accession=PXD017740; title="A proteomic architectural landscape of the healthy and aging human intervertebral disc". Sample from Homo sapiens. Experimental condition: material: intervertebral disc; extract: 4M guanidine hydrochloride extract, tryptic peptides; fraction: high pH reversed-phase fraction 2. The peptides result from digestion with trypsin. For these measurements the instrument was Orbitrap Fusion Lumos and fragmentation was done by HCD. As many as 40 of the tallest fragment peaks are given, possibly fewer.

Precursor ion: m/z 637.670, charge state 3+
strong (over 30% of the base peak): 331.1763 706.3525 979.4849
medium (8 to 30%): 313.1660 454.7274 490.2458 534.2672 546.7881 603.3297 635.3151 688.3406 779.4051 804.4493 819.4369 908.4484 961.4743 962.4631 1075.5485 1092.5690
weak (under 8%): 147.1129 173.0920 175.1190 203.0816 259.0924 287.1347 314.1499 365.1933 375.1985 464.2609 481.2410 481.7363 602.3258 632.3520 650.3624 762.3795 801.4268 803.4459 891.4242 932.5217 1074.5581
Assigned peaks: 147.1129 (y1), 173.0920 (internal AT), 259.0924 (internal EE), 287.1347 (internal TGQ), 331.1763 (y2-H2O), 365.1933 (b3), 454.7274 (b8++), 464.2609 (b4), 481.2410 (b9-H2O++), 481.7363 (b9-NH3++), 490.2458 (b9++), 534.2672 (y4), 546.7881 (b10++), 603.3297 (b11++), 632.3520 (b6-H2O), 635.3151 (y5), 650.3624 (b6), 688.3406 (y6-H2O), 706.3525 (y6), 762.3795 (b7-NH3), 779.4051 (b7), 801.4268 (y7-H2O), 819.4369 (y7), 891.4242 (b8-NH3), 908.4484 (b8), 932.5217 (y8), 961.4743 (b9-H2O), 962.4631 (b9-NH3), 979.4849 (b9), 1074.5581 (b10-H2O), 1075.5485 (b10-NH3), 1092.5690 (b10)
Best candidate: QHVVSVEEALLATGQW(ox)K, 75%; other, 25%